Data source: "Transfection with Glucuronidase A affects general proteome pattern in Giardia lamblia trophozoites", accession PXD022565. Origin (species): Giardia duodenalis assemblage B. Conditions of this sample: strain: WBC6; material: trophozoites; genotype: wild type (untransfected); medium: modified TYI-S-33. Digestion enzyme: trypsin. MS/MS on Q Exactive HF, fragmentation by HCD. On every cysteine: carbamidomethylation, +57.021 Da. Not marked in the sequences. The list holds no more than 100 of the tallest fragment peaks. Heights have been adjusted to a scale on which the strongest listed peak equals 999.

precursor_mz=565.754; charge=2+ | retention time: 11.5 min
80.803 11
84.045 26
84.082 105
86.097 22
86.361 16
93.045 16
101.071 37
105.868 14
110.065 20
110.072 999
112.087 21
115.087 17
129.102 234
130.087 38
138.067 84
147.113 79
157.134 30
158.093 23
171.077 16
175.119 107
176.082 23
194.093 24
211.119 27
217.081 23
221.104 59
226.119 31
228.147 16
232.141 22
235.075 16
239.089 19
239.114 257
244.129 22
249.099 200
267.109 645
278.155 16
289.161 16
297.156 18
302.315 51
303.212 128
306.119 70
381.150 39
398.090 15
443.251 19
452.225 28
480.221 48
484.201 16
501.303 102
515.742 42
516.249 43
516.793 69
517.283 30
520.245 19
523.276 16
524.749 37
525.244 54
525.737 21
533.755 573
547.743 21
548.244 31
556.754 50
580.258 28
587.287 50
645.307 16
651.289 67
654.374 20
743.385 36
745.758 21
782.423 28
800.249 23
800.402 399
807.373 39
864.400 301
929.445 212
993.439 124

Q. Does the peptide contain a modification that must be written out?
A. Yes, the peptide bears oxidation on M9.

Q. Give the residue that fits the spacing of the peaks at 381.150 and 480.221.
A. The residue matching the gap of 99.071 is valine (V), residue mass 99.068.

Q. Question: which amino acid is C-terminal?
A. Arginine (R).

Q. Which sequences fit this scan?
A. HEGGVANSM(+15.99)GR, 99%

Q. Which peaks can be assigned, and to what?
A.
110.072 → imm(H)
267.109 → b2
533.755 → precursor-CH4SO^2
800.402 → y9-CH4SO
864.400 → y9
239.114 → a2
929.445 → y10-CH4SO
249.099 → b2-H2O
993.439 → y10
175.119 → y1
306.119 → b3-H2O
651.289 → y6
587.287 → y6-CH4SO
556.754 → precursor-H2O^2
480.221 → b5
381.150 → b4
807.373 → y8
743.385 → y8-CH4SO
580.258 → y5
452.225 → a5
84.045 → imm(E-H2O)
158.093 → y1-NH3
232.141 → y2
112.087 → imm(R-NH3)
235.075 → internal-SM(+15.99)

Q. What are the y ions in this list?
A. y1, y2, y5, y6, y8, y9 and y10.